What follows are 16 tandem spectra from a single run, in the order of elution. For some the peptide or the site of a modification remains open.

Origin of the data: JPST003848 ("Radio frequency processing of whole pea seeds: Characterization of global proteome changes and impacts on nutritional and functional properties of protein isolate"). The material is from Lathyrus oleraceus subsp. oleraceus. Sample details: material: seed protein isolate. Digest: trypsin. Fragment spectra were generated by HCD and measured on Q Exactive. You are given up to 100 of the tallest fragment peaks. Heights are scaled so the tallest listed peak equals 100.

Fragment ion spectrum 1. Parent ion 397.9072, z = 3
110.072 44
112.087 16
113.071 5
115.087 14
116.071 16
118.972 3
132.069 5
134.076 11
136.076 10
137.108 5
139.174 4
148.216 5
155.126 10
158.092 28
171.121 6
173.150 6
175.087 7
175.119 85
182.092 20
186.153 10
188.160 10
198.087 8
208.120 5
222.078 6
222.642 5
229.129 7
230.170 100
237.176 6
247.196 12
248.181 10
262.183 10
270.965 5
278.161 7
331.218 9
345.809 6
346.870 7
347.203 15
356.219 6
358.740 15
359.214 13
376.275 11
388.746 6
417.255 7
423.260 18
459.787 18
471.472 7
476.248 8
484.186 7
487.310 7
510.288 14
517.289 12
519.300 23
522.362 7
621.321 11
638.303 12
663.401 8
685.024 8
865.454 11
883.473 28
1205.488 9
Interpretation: unknown

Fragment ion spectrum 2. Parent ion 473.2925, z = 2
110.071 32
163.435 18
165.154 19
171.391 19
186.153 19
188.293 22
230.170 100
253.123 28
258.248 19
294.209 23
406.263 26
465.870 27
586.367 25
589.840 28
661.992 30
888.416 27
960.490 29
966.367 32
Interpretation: unassigned

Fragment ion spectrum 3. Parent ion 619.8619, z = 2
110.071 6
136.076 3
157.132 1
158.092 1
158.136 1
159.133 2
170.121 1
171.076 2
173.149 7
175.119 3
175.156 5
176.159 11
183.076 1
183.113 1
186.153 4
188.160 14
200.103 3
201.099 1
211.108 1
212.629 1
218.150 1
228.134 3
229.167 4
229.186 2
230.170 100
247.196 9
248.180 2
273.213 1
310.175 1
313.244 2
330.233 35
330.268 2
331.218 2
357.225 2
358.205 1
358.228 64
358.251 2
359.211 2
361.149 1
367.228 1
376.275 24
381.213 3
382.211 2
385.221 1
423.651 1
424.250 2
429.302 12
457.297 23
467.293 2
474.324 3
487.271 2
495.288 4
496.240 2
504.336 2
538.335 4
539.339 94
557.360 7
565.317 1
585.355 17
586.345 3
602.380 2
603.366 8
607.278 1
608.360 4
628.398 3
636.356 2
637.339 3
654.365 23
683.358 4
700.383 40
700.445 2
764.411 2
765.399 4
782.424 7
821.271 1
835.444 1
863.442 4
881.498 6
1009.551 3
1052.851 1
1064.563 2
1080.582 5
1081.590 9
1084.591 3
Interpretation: not identified

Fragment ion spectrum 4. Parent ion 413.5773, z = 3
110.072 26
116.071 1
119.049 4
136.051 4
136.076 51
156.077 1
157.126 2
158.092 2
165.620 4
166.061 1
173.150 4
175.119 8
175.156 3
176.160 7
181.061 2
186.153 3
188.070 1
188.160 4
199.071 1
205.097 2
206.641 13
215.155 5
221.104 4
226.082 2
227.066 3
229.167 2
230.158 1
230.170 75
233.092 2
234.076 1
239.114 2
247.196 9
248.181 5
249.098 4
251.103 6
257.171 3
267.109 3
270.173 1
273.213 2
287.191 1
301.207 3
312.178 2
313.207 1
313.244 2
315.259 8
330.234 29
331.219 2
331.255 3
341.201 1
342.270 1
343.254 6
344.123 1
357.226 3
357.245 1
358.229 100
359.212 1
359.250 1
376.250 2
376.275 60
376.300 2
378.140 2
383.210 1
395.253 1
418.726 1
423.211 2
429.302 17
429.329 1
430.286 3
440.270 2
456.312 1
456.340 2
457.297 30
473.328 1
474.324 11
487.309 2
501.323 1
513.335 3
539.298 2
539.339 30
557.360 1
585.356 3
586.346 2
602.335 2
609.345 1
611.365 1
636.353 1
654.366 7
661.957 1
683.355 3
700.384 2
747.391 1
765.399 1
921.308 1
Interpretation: (+229.16)-GANLDYK(+229.16)
Conf.: 50%
Alternatives: another sequence or form (prob. 50%)
Fragment annotation:
mz,ion
136.076,imm. Y
230.170,tag ion
270.173,y2^2
287.191,b1
330.234,a2
358.229,b2
359.250,y1-NH3
376.275,y1
539.339,y2
557.360,a4
585.356,b4
636.353,y3-H2O
654.366,y3
683.355,b5-NH3
700.384,b5

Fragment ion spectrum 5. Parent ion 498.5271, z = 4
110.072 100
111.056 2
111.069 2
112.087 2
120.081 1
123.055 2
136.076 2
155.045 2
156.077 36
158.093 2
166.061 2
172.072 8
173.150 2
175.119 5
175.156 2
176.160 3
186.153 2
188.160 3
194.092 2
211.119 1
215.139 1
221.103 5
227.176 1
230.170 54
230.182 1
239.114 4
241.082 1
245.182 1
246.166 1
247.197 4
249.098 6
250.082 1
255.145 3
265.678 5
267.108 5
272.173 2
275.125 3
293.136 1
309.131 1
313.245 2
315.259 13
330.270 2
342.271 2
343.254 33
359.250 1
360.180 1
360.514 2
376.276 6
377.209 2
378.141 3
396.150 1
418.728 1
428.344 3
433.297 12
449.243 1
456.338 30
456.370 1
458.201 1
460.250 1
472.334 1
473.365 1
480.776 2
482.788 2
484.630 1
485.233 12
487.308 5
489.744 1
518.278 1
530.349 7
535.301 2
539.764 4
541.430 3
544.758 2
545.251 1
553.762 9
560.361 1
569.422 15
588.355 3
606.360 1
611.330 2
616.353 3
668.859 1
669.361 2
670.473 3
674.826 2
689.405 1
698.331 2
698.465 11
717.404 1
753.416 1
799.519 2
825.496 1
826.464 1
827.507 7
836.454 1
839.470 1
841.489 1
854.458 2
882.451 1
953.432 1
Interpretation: (+229.16)-ESHDRDHLELPGK(+229.16)
Conf.: 50%
Alternatives: another sequence or form (prob. 50%)
Fragment annotation:
mz,ion
110.072,imm. H
112.087,imm. R-NH3
230.170,tag ion
265.678,y3^2
359.250,y1-NH3
376.276,y1
433.297,y2
485.233,b6^2
530.349,y3
544.758,b7-H2O^2
545.251,b7-NH3^2
553.762,b7^2
674.826,b9^2
698.331,b4

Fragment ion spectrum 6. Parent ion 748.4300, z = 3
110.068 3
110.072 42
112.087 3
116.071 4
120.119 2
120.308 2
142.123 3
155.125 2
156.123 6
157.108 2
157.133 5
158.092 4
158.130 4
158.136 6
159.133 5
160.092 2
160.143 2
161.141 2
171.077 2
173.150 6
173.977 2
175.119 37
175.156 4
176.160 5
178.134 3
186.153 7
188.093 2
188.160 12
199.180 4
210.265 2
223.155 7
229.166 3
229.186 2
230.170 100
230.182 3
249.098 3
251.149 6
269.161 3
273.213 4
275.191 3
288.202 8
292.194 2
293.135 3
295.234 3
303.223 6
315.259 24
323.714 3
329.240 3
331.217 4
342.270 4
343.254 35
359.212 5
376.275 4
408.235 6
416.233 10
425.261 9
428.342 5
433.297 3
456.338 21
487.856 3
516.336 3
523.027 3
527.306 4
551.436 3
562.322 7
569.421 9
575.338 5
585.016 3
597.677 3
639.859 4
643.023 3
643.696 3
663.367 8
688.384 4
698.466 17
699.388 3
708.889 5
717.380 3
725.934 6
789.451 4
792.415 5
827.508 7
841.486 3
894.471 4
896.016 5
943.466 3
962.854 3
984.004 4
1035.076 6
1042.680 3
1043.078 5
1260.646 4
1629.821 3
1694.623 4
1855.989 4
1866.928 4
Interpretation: none found

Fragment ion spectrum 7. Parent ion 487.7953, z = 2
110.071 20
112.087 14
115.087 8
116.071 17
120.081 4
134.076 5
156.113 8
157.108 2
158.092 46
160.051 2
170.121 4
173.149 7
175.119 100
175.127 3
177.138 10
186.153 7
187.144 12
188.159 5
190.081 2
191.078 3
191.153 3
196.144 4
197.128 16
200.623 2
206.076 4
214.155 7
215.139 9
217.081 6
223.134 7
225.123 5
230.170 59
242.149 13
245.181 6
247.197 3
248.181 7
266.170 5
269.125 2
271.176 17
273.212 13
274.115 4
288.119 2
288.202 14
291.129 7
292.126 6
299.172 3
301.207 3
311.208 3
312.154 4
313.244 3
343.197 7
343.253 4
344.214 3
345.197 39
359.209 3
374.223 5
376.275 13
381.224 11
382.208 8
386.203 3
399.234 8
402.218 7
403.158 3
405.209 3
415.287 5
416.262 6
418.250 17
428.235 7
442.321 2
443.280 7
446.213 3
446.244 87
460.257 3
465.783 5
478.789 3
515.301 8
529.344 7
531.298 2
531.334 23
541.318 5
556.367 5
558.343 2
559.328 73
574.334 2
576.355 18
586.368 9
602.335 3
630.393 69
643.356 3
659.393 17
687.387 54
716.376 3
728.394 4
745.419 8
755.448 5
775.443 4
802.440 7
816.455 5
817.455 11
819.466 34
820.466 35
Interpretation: no peptide assigned

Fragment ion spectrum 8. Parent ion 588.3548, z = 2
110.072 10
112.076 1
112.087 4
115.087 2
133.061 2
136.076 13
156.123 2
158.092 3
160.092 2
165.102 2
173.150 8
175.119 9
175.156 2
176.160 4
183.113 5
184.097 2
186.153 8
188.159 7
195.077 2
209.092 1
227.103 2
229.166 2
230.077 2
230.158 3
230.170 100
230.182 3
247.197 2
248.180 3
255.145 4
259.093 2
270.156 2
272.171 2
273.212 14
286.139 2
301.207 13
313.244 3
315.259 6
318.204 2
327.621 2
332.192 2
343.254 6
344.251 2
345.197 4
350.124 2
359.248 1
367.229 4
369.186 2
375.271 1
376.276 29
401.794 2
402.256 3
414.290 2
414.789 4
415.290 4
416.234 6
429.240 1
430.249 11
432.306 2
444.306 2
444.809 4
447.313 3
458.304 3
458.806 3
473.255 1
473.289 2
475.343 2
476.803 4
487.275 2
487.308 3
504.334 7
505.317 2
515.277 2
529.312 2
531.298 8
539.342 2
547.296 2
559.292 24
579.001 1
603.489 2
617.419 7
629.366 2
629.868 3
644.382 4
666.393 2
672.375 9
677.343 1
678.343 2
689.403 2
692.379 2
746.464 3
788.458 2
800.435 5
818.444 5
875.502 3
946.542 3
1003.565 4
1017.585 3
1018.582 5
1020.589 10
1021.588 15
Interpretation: (+229.16)-AEEVAAK(+229.16)
Conf.: 50%
Alternatives: another sequence or form (prob. 50%)
Fragment annotation:
mz,ion
230.170,tag ion
273.212,a1
301.207,b1
359.248,y1-NH3
376.276,y1
402.256,a2
430.249,b2
447.313,y2
531.298,a3
559.292,b3
617.419,y4
746.464,y5
800.435,b6
875.502,y6

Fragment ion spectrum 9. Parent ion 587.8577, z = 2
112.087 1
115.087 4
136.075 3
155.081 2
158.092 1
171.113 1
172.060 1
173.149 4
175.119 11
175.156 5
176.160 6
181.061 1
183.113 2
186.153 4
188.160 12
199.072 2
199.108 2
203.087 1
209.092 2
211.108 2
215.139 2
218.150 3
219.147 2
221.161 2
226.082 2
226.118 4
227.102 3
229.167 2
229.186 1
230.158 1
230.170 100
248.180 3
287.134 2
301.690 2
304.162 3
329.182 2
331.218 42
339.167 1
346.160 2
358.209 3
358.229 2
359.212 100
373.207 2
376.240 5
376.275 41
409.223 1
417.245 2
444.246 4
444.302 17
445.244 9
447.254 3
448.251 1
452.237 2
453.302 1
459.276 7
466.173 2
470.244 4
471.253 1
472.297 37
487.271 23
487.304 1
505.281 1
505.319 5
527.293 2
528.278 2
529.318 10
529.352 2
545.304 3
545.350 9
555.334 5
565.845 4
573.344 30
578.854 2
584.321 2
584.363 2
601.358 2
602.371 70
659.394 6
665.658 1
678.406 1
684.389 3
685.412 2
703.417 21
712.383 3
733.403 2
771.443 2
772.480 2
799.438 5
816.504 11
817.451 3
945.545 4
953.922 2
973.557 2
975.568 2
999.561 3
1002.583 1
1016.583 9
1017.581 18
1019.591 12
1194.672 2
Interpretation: (+229.16)-EICRLRR
Conf.: 15%
Alternatives: (+229.16)-EICRIRR (prob. 15%); another sequence or form (prob. 70%)
Mass alone cannot separate the I and L versions.
Fragment annotation for the first candidate:
mz,ion
112.087,imm. R-NH3
158.092,y1-NH3
175.119,y1
230.170,tag ion
331.218,y2
359.212,b1
444.302,y3
472.297,b2
578.854,p-H2O^2
703.417,y5
816.504,y6

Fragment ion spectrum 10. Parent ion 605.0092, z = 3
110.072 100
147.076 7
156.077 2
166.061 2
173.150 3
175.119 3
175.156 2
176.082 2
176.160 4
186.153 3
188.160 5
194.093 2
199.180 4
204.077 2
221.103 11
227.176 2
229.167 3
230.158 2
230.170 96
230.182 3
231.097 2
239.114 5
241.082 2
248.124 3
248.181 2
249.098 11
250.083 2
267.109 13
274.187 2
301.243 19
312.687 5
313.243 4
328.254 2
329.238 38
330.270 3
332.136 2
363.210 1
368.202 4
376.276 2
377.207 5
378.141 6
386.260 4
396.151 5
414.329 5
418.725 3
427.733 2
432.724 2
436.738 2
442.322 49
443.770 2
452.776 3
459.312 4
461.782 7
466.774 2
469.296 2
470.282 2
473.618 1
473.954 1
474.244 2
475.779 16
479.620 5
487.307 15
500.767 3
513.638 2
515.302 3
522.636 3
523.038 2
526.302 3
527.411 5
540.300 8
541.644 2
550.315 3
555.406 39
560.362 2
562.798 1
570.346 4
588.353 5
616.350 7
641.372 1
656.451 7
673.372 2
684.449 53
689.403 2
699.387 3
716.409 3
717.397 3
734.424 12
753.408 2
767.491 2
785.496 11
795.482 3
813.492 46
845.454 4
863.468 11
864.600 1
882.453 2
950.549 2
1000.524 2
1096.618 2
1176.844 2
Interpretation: no reliable match

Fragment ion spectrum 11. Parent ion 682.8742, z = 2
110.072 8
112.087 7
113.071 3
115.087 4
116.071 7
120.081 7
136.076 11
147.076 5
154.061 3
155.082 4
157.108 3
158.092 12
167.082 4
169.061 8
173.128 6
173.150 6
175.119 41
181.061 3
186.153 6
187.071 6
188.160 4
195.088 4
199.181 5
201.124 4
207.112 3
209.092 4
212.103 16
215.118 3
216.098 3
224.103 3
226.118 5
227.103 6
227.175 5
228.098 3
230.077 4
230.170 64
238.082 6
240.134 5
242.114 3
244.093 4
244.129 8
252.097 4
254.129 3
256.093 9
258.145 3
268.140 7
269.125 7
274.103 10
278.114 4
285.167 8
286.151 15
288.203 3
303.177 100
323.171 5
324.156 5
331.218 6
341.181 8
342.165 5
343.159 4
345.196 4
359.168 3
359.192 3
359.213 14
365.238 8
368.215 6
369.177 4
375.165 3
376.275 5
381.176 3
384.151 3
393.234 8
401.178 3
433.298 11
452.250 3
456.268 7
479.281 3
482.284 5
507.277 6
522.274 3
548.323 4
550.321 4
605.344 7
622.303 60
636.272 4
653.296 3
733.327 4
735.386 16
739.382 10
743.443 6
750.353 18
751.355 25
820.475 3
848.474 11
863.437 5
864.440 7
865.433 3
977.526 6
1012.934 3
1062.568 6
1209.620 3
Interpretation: (+229.16)-YNDILVDQR
Conf.: 95%
Chemical formula: C57[13C]4H98N15[15N]O19 | Precursor error: +2.9 ppm | From protein: Vacuolar iron transporter (KIW84_033713, A0A9D4XYC5)
Fragment annotation:
mz,ion
112.087,imm. R-NH3
136.076,imm. Y
157.108,y1-H2O
158.092,y1-NH3
175.119,y1
230.170,tag ion
285.167,y2-H2O
286.151,y2-NH3
303.177,y2
343.159,int. NDI
365.238,a1
393.234,b1
401.178,y3-NH3
479.281,a2
507.277,b2
622.303,b3
735.386,b4
743.443,y6
820.475,a5
848.474,b5
1062.568,b7

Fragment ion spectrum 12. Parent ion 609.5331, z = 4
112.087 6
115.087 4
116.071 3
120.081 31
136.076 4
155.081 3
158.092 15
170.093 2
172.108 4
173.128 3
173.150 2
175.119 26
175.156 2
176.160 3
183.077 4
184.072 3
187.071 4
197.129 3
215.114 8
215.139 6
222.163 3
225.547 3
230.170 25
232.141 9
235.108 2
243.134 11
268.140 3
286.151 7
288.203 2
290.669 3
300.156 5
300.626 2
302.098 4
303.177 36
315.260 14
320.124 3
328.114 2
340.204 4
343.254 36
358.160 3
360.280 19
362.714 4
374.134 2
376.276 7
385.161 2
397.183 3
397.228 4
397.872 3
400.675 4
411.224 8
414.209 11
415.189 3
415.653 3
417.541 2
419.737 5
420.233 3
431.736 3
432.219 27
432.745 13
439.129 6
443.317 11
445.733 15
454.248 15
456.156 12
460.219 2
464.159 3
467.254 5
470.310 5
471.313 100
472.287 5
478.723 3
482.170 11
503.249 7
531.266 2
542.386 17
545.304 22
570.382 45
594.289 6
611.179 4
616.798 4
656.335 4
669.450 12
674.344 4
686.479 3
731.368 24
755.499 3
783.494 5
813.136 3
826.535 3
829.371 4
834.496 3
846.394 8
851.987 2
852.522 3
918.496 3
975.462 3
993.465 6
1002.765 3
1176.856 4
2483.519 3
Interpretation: no peptide assigned

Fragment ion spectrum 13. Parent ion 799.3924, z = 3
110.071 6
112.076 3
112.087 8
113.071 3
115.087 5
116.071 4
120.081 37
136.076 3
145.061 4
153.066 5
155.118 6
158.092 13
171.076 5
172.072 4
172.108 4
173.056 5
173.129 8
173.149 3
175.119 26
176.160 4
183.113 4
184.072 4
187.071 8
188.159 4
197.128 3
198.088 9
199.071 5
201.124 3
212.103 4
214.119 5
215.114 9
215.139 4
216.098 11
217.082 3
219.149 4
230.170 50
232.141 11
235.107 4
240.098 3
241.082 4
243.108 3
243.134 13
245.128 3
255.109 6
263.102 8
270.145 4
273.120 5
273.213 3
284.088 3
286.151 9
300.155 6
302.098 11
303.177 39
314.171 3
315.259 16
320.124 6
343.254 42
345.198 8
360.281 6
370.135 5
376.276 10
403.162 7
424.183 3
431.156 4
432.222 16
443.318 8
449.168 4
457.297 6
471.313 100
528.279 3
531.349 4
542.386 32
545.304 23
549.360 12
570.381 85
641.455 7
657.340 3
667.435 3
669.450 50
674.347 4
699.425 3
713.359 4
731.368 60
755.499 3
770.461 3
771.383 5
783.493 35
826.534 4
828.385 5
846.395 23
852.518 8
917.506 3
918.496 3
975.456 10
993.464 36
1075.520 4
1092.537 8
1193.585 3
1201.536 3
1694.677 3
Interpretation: none found

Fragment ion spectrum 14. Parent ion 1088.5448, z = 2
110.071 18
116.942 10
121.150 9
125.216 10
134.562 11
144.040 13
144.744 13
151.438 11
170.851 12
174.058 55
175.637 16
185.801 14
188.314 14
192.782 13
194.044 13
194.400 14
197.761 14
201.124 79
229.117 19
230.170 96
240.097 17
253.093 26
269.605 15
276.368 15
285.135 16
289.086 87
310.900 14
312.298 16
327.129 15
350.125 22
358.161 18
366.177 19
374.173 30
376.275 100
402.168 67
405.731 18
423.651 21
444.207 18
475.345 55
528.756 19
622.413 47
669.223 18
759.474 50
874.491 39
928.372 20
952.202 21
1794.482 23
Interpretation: (+42.01)-MDIEQSQSDLIDHFVK(+229.16)
Conf.: 99%
Chemical formula: C92[13C]4H151N22[15N]O32S | Precursor error: +1.4 ppm | From protein: COP9 signalosome complex subunit 7 (KIW84_033278, A0A9D4XY34)
Fragment annotation:
mz,ion
110.071,imm. H
174.058,b1
201.124,int. DI-CO
229.117,int. DI
230.170,tag ion
253.093,int. DH
285.135,int. HF
289.086,b2
358.161,int. DIE
366.177,int. IDH
374.173,a3
376.275,y1
402.168,b3
444.207,int. QSDL
475.345,y2
622.413,y3
759.474,y4
874.491,y5

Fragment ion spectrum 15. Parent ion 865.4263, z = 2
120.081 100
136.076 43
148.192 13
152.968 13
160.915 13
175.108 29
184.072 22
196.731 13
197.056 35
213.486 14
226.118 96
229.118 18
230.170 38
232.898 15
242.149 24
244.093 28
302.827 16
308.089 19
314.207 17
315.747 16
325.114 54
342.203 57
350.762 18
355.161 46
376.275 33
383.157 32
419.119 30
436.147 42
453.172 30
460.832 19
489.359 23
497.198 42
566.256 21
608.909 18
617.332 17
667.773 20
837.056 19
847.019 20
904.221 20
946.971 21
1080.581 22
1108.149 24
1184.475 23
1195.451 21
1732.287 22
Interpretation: none found

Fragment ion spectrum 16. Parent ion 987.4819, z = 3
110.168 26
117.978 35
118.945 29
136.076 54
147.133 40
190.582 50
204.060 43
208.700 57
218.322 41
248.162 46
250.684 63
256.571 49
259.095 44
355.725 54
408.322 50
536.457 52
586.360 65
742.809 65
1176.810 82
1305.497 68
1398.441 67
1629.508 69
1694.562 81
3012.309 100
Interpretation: no reliable match